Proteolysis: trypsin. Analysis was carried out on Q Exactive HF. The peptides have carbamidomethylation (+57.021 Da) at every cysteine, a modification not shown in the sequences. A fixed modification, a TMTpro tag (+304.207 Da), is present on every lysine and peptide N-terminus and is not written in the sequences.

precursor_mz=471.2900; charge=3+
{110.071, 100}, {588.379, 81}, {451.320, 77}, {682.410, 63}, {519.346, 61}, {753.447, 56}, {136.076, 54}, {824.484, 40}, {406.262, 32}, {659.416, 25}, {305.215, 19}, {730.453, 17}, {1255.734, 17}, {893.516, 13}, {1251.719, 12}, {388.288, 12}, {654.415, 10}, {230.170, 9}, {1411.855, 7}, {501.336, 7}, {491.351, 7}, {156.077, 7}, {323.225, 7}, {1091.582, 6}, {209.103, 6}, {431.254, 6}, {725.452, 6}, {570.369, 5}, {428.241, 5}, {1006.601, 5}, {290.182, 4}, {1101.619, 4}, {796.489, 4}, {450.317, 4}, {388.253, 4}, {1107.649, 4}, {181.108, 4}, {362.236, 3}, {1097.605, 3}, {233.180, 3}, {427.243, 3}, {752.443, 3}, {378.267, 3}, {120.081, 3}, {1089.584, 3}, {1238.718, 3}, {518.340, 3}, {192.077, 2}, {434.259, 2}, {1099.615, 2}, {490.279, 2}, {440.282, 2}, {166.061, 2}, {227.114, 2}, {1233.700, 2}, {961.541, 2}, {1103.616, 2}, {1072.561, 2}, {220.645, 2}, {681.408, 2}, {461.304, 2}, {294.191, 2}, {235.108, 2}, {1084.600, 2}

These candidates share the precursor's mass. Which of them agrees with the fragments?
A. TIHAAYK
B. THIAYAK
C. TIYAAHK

Choice C, TIYAAHK. Totals of matched b and y ions: 6 for A, 4 for B and 12 for C.

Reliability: 99%
Peak identities:
110.07	immonium H
136.08	immonium Y
181.11	int. AH-CO
209.10	int. AH
235.11	int. YA
305.22	tag ion
378.27	a1
406.26	b1
451.32	y1
491.35	a2
501.34	b2-H2O
519.35	b2
570.37	y2-H2O
588.38	y2
654.42	a3
659.42	y3
682.41	b3
725.45	a4
730.45	y4
753.45	b4
796.49	a5
824.48	b5
893.52	y5
961.54	b6
1006.60	y6
1411.86	prec